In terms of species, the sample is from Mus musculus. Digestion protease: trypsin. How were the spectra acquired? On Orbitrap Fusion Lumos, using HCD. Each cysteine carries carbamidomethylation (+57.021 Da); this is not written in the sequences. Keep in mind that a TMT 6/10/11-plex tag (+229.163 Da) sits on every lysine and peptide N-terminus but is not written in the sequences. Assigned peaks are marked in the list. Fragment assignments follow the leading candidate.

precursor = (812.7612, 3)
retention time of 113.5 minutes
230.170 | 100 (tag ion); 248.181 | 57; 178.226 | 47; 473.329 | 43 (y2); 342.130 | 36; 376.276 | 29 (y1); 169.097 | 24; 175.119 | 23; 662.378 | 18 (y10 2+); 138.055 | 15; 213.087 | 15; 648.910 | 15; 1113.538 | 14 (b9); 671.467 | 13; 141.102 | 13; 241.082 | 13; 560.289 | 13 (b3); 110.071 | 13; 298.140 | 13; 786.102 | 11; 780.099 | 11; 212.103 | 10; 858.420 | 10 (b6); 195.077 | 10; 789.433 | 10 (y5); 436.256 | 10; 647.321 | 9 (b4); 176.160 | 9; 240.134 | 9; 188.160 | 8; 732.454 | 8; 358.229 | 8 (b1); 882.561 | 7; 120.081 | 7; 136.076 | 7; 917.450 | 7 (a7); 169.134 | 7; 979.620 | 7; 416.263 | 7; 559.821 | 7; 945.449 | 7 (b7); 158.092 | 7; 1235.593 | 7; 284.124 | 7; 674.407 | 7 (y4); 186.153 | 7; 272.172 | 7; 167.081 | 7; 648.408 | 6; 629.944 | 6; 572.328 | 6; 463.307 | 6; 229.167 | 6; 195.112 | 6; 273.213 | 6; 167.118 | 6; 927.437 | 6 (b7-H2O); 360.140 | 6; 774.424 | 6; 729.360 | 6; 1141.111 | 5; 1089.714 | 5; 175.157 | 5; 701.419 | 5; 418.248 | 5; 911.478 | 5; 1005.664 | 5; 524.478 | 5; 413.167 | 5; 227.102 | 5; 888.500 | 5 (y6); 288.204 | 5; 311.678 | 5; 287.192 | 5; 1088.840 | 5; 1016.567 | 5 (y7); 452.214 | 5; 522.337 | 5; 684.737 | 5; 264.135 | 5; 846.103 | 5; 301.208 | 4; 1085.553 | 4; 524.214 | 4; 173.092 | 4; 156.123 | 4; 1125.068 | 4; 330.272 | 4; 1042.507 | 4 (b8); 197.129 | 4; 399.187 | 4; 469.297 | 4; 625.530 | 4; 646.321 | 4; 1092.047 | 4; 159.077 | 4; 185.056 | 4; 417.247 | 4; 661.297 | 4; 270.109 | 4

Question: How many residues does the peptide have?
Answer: 19 residues.

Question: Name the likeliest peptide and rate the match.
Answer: QSDSPNSPAPPLQVDSNPK (prob. 0.99)